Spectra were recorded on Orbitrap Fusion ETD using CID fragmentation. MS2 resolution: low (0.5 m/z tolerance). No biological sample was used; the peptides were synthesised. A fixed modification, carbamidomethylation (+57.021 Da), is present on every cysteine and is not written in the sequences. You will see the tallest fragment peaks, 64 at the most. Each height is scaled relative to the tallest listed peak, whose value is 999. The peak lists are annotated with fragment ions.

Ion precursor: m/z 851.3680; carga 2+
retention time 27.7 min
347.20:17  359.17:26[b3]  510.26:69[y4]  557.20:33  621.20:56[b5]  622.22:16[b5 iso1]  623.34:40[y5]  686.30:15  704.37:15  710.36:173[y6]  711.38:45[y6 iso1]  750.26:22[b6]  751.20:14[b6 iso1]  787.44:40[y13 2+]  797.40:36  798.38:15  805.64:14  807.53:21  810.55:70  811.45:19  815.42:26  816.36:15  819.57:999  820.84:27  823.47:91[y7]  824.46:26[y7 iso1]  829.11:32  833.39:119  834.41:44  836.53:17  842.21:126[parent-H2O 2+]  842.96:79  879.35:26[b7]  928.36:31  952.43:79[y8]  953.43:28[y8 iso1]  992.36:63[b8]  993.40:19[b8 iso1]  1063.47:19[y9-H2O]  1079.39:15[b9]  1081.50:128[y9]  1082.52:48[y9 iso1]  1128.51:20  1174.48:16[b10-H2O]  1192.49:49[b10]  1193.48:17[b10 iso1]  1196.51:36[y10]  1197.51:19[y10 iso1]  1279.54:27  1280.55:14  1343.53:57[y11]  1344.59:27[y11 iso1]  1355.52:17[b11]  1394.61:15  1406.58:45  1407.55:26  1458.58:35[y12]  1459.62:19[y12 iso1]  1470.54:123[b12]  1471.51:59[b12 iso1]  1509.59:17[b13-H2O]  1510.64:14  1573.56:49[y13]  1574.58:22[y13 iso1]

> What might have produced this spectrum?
{"KDDM[Oxidation]DEEISIYDGR": "near certain"}

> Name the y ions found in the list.
y4, y5, y6, y7, y8, y9, y10, y11, y12 and y13.

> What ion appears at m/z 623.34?
Assignment for m/z 623.34: y5, i.e. the last 5 residues (IYDGR), charge 1+.

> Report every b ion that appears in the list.
b3, b5, b6, b7, b8, b9, b10, b11 and b12.